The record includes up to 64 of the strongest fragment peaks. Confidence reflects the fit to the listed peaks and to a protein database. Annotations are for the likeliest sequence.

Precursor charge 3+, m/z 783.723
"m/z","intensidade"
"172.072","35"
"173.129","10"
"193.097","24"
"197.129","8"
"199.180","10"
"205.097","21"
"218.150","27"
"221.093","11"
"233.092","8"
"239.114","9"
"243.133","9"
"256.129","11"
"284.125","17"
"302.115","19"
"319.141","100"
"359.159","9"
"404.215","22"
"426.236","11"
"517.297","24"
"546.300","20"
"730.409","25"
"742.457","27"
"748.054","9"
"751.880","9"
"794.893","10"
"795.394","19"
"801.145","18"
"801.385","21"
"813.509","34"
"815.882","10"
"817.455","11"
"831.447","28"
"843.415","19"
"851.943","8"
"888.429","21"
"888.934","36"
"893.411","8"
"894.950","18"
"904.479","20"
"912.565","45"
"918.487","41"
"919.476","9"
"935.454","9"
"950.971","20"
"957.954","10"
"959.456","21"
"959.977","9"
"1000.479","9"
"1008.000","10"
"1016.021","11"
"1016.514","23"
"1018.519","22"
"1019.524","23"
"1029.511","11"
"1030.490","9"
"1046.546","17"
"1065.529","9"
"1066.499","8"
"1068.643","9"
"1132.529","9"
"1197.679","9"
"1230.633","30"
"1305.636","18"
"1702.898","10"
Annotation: 218.150 = y2 +AK | 404.215 = y4 +GE | 517.297 = y5 +L | 730.409 = y7 +NV | 831.447 = y8 +T | 918.487 = y9 +S | 1046.546 = y10 +Q | 1230.633 = y12 +PS | 794.893 = y15^2 +KDD | 894.950 = y17^2 +SL | 1016.021 = y19^2 +IQ(+0.98) | 172.072 = b2 +NG | 319.141 = b3 +F | 1066.499 = b20^2 | 1029.511 = y10-NH3 | 950.971 = y18-NH3^2 | 302.115 = b3-NH3 | 801.385 = b15-H2O^2 | 205.097 = internal GF | 243.133 = internal IQ(+0.98) | 795.394 = y15^2 isotope | 1016.514 = y19^2 isotope
Sequences that fit: {"NGFIQ(+0.98)SLKDDPSQSTNVLGEAK": "95%"}
Monoisotopic mass: 2348.1496 Da; Intensity explained: 46%; Backbone bonds with an ion: 12 of 21; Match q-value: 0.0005; Protein match: Immunoglobulin G-binding protein A (spa, P38507); Residues: 123-144; Observed mass: 2348.147 Da; Order taken from the database: N1-G2, I4-Q5, S6-L7, K8-D10, P11-S12, N16-V17, G19-E20, A21-K22

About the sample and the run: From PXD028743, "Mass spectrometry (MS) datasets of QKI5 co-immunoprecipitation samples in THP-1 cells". Organism: Homo sapiens. Experimental condition: strain: THP-1; material: nuclear lysate; treatment: IgG control immunoprecipitation. Enzyme: trypsin. MS/MS on Q Exactive, fragmentation by HCD.